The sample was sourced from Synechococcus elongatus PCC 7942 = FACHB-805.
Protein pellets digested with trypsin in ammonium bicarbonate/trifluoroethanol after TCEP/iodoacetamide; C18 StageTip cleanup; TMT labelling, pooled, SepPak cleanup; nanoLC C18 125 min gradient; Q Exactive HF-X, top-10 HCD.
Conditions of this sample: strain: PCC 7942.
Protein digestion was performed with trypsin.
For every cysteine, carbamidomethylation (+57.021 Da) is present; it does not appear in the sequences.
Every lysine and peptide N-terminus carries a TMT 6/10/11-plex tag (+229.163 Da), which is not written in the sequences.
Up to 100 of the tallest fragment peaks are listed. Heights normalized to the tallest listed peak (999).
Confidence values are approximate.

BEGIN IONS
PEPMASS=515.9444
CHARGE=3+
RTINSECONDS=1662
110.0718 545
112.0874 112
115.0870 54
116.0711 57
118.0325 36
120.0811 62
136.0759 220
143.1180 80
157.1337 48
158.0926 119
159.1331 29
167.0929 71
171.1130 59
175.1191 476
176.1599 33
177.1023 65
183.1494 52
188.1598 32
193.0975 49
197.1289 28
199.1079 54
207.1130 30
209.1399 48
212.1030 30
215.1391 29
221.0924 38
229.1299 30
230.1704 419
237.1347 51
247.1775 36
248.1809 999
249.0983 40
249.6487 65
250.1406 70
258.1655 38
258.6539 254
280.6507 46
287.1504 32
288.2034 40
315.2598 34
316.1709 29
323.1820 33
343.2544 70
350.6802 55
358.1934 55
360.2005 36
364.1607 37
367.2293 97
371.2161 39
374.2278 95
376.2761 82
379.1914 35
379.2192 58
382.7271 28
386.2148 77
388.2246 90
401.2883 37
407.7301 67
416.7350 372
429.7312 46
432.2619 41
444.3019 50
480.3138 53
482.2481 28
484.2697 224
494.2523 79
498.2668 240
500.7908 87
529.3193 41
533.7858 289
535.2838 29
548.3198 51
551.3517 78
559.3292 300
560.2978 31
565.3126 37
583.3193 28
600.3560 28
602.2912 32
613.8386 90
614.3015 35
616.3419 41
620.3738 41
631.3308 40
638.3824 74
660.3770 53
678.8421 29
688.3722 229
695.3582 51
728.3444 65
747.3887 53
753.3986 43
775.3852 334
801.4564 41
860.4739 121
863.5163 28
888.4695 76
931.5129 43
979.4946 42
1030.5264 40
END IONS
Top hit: LTDELNDQGRR [99%]
Chemical formula: C60[13C]4H109N20[15N]O23
Monoisotopic mass: 1544.8110 Da
Error: +0.3 ppm
Neutral mass: 1544.811 Da
Matched peaks:
y1 175.1191
y4 2+ 258.6539
y5 631.3308
y5 2+ 316.1709
y7 2+ 429.7312
y8 2+ 494.2523
y10 2+ 602.2912
b1 343.2544
b2 444.3019
b3 559.3292
b4 688.3722
b5 801.4564
b7 1030.5264
y1-NH3 158.0926
y3-NH3 371.2161
y4-NH3 2+ 250.1406
y5-NH3 614.3015
y6-NH3 728.3444
a1 315.2598
a4 660.3770
immonium R-NH3 112.0874
cleaved tag 230.1704